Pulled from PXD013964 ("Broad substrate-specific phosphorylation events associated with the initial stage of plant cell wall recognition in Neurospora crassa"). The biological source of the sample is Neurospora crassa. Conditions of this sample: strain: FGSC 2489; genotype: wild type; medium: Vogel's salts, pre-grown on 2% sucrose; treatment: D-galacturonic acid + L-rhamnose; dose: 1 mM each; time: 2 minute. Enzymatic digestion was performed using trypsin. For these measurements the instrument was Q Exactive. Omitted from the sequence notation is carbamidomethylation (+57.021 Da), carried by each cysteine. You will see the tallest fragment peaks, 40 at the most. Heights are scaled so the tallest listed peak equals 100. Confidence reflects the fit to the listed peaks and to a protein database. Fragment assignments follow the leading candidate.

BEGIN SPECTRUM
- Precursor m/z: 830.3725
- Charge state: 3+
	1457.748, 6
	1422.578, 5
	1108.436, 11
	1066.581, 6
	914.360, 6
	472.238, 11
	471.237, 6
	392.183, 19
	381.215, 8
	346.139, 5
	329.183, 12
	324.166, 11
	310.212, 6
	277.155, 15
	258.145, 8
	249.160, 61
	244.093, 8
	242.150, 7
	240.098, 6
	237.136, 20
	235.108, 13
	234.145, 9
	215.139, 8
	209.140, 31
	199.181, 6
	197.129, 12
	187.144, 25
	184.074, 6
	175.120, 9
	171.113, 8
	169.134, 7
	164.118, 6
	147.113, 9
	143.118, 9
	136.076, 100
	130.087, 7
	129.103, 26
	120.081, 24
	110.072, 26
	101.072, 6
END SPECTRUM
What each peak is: y1 = 147.11, y2 = 234.15, y3 = 381.22, y7 = 914.36, y9 = 1108.44, b2 = 277.16, b3 = 392.18, y1-H2O = 129.10, y1-NH3 = 130.09, a2 = 249.16, int GI-CO = 143.12, int GI = 171.11, int FS = 235.11, int GIA = 242.15, int SGI = 258.15, int SGIA = 329.18, H immonium = 110.07, F immonium = 120.08, Y immonium = 136.08
Possible peptides:
#1 YLDFTSGIAVNSLGHCDEEFSK	fairly confident, 90%
Modifications: only the fixed ones
Calculated monoisotopic mass: 2488.1217 Da
Matched intensity: 65%
Organism: Neurospora crassa
Precursor neutral mass: 2488.096 Da